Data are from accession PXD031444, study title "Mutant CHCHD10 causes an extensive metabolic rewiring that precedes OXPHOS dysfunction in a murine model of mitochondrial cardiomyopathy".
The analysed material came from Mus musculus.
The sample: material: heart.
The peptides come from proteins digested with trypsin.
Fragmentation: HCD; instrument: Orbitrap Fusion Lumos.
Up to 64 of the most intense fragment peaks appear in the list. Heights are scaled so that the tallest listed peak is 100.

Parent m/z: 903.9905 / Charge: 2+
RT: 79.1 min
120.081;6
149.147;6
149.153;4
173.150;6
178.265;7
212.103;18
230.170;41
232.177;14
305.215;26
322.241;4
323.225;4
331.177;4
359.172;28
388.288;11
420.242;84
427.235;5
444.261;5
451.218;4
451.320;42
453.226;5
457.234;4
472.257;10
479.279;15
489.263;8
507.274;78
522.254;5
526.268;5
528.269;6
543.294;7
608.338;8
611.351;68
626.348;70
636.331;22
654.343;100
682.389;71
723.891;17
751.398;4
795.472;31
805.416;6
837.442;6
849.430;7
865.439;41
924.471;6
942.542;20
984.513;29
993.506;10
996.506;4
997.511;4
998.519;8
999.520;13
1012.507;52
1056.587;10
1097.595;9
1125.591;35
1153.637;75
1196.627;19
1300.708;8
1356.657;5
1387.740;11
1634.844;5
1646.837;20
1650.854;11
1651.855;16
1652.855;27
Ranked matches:
1. (tmtpro)-DSFPNFLAC(cam)K(tmtpro) [99%]
Modifications: a TMTpro tag on the N-terminus, carbamidomethylation on C9 and a TMTpro tag on K10
Monoisotopic mass: 1805.9631 Da
Precursor mass error: +1.8 ppm
Intensity explained: 77%
Bond coverage: 9 of 9
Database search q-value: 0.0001
Source protein: NADH dehydrogenase [ubiquinone] 1 beta subcomplex subunit 7 (Ndufb7, Q9CR61)
Protein positions: 72-81
Protein's organism: Mus musculus
Observed mass: 1805.966 Da
Fragment ions:
- 120.08: imm. F
- 212.10: internal PN
- 305.22: tag ion
- 359.17: internal FPN
- 420.24: b(1)
- 451.32: y(1)
- 472.26: internal PNFL
- 479.28: a(2)
- 489.26: b(2)-H2O
- 507.27: b(2)
- 543.29: internal PNFLA
- 611.35: y(2)
- 626.35: a(3)
- 636.33: b(3)-H2O
- 654.34: b(3)
- 682.39: y(3)
- 751.40: b(4)
- 795.47: y(4)
- 837.44: a(5)
- 865.44: b(5)
- 942.54: y(5)
- 984.51: a(6)
- 1012.51: b(6)
- 1056.59: y(6)
- 1097.60: a(7)
- 1125.59: b(7)
- 1153.64: y(7)
- 1196.63: b(8)
- 1300.71: y(8)
- 1356.66: b(9)
- 1387.74: y(9)